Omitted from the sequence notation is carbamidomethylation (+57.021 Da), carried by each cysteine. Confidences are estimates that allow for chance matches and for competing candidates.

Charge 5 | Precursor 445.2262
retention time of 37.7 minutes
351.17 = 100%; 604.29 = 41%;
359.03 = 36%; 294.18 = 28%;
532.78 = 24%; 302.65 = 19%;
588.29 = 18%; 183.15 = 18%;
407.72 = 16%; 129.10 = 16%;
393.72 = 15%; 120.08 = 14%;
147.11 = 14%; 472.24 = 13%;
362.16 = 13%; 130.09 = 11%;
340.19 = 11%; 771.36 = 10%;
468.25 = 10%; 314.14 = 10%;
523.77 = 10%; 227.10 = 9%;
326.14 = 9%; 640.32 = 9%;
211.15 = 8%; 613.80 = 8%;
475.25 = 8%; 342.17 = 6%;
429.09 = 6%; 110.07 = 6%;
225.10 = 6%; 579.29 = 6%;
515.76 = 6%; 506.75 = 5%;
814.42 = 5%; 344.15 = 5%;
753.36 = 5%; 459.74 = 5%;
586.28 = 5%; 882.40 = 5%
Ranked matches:
1. HSHLEPLESQEQDRIEFK (confidence 0.99)
Calculated mass: 2221.0764 Da
Cleavages seen: 11 of 17
From protein: Transcription factor ETV7 (ETV7, Q9Y603)
Precursor neutral mass: 2221.095 Da
Order not fixed by the main ion series: H1-S2, S9-Q10, Q12-E16
Fragment ions: 110.07 imm(H) | 120.08 imm(F) | 129.10 y1-H2O | 130.09 y1-NH3 | 147.11 y1 | 183.15 int PL-CO | 211.15 int PL | 225.10 b2 | 227.10 int EP | 294.18 y2 | 302.65 b5^2+ | 340.19 int LEP | 342.17 b6-H2O^2+ | 344.15 b3-H2O | 351.17 b6^2+ | 362.16 b3 | 407.72 b7^2+ | 459.74 y7-NH3^2+ | 468.25 y7^2+ | 472.24 b8^2+ | 475.25 b4 | 506.75 b9-H2O^2+ | 523.77 y8-H2O^2+ | 532.78 y8^2+ | 586.28 b5-H2O | 588.29 y9-NH3^2+ | 604.29 b5 | 640.32 y10^2+ | 814.42 b7

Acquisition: Sample from Homo sapiens. Proteolytic enzyme: trypsin. Fragmentation type: HCD.